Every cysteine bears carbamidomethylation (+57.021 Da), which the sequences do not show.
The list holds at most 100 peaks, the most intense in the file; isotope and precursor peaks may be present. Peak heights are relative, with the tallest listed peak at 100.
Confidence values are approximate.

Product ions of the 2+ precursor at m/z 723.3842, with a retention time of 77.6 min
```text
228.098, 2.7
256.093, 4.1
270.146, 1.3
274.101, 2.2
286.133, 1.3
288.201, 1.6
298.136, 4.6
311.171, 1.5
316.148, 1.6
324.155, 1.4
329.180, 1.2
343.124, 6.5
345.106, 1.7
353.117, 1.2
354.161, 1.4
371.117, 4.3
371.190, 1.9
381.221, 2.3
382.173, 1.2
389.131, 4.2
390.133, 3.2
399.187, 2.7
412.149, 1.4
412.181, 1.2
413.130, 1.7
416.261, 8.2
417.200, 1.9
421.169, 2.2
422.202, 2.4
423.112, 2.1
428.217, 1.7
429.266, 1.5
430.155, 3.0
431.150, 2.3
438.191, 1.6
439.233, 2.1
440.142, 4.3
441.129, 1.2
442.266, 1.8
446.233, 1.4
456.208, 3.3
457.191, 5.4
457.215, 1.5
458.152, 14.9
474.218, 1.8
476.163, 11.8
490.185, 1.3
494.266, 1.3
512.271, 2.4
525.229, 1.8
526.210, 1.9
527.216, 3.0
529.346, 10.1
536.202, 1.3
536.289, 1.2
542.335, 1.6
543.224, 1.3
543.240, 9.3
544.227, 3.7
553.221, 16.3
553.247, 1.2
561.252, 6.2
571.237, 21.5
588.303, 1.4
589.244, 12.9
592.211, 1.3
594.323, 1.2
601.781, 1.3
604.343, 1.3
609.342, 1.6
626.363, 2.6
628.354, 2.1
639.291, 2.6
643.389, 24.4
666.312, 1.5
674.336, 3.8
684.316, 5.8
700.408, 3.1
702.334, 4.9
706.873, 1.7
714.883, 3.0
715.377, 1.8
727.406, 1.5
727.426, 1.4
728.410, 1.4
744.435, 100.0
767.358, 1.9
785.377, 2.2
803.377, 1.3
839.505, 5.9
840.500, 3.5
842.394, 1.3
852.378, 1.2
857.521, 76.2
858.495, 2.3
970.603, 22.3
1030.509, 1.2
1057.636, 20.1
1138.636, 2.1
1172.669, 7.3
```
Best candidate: DGTDSLITNIQIR [99%]
Modified residues: none; Formula: C60H104N18O23; Calculated monoisotopic mass: 1444.7522 Da; Bonds covered: 9 of 12; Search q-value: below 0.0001; Protein: Uncharacterized protein C16H5.12c (SPBC16H5.12c, O42947); Residues: 613-625; Neutral mass: 1444.754 Da; Order taken from the database: D1-T3, I12-R13
Peak identities:
744.435,y6
857.521,y7
643.389,y5
970.603,y8
571.237,b6-H2O
1057.636,y9
458.152,b5-H2O
589.244,b6
476.163,b5
529.346,y4
416.261,y3
1172.669,y10
561.252,a6
839.505,y7-H2O
684.316,b7-H2O
702.334,b7
371.117,b4-H2O
389.131,b4
256.093,b3-H2O
674.336,a7
626.363,y5-NH3
274.101,b3
785.377,b8-H2O
628.354,y11-H2O 2+
417.200,internal-TDSL
442.266,internal-LITN
288.201,y2
316.148,internal-DSL
429.266,y7 2+
311.171,internal-ITN-H2O
727.406,y6-NH3
728.410,y6-NH3 iso1
803.377,b8
329.180,internal-ITN
1030.509,b10

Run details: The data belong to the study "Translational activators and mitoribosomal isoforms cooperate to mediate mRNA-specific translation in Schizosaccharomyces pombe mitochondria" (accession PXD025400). Organism(s): Schizosaccharomyces pombe 927. Anti-cMyc immunoprecipitation from mitochondria (Mg2+), short SDS-PAGE migration, Coomassie staining, in-gel trypsin digestion; nanoElute C18 Aurora column 100 min gradient, timsTOF Pro PASEF DDA, m/z 100-1700. Experimental condition: material: mitochondria; extract: anti-cMyc immunoprecipitate. The peptides result from digestion with trypsin. The mass spectrometer used for acquisition was timsTOF Pro.